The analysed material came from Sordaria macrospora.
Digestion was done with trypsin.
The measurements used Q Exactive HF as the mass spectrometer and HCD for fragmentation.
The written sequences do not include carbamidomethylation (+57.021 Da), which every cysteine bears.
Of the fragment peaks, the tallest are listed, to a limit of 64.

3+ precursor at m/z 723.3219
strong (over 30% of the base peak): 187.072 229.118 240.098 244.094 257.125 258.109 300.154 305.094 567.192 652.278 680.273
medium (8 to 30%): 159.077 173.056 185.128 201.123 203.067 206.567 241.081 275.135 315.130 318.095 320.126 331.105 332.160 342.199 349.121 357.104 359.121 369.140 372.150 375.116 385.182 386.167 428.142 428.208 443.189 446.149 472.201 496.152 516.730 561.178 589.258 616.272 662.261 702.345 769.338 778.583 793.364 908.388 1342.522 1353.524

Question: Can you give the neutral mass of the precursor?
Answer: The m/z less the proton mass (1.00728), all multiplied by 3, is 2166.944 Da.

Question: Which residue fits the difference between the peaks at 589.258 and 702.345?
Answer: Peak-to-peak difference 113.087; matches leucine or isoleucine (L/I), residue mass 113.084.

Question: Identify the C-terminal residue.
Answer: Glutamine, written Q.

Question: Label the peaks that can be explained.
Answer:
ion	m/z
y2	275.135
y5	589.258
y6	702.345
b3	349.121
b4	496.152
b5	567.192
b6	680.273
b7	793.364
b8	908.388
b13	1353.524
y2-18	257.125
y2-17	258.109
y3-18	385.182
y3-17	386.167
b3-18	331.105
b6-18	662.261
a6	652.278
internal DAG	244.094
internal LDA	300.154
internal ADQ	315.130
internal DSD	318.095
internal TM[Oxidation]A	320.126
internal DAGD	359.121
internal DQQ	372.150
internal GDSD	375.116
internal ADQQ	443.189

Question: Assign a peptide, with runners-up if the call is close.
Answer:
* CSTM[Oxidation]AILDAGDSDILADQQQ, probability 0.99

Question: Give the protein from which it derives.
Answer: Ribosomal protein eL8/eL30/eS12/Gadd45 domain-containing protein (SMACR_05515, A0A8S8ZXR1), residues 90 to 109.